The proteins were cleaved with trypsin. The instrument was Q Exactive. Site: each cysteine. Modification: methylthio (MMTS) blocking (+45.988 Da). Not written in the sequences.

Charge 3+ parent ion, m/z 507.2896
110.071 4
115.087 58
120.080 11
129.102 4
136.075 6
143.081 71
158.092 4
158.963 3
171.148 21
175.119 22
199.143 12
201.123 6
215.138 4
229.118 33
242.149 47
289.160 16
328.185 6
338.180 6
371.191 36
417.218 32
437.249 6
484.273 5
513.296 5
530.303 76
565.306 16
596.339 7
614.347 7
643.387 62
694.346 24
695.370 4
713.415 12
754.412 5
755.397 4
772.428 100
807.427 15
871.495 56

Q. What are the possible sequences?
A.
1) KGDVITVLEQVYR | almost certain

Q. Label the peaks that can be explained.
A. imm(Y) = 136.08 | y1-NH3 = 158.09 | y1 = 175.12 | y2 = 338.18 | y3 = 437.25 | b5 = 513.30 | y4 = 565.31 | b6-H2O = 596.34 | b6 = 614.35 | y5 = 694.35 | b7 = 713.42 | y6 = 807.43

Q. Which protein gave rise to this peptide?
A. Class E vacuolar protein-sorting machinery protein HSE1 (HSE1, P38753), residues 240 to 252.

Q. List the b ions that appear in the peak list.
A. b5, b6 and b7.